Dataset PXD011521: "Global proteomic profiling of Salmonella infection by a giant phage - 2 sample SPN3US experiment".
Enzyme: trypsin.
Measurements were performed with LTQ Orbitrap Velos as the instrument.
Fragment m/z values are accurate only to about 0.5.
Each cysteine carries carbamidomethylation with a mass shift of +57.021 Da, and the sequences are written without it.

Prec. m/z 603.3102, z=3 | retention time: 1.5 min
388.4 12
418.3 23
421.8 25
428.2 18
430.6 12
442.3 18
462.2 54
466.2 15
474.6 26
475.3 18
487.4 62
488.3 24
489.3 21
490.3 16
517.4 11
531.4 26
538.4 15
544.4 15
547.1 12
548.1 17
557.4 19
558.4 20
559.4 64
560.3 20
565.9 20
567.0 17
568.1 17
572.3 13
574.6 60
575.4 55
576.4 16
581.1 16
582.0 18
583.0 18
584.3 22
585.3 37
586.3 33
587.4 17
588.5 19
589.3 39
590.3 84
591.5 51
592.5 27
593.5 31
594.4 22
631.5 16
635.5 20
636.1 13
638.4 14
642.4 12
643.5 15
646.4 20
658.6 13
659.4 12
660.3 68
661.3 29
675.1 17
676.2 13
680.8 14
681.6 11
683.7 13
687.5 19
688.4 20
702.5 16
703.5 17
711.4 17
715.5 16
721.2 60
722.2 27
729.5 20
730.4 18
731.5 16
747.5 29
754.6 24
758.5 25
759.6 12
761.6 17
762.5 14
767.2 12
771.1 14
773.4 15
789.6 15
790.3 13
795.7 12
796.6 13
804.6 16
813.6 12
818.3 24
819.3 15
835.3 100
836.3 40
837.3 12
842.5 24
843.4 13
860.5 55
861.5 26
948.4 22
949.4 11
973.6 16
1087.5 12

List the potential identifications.
1. LSQLFASLLNMQGEEK: confident

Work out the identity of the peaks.
y4	462.2
y5	590.3
y6	721.2
y7	835.3
y8	948.4
y9++	531.4
y10++	574.6
y14++	804.6
b4	442.3
b5	589.3
b6	660.3
b7	747.5
b8	860.5
b9	973.6
b9++	487.4
b10++	544.4
b13++	702.5
y7-NH3	818.3
b6-H2O	642.4
b5-NH3 or y5-H2O	572.3
b6 isotope	661.3
y6 isotope	722.2
y7-NH3 isotope	819.3
y7 isotope	836.3
b8 isotope	861.5
y8 isotope	949.4

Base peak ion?
You are looking at y7 at m/z 835.3, which corresponds to the last 7 residues (NMQGEEK), charge 1+.

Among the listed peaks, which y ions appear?
y4, y5, y6, y7, y8, y9, y10 and y14.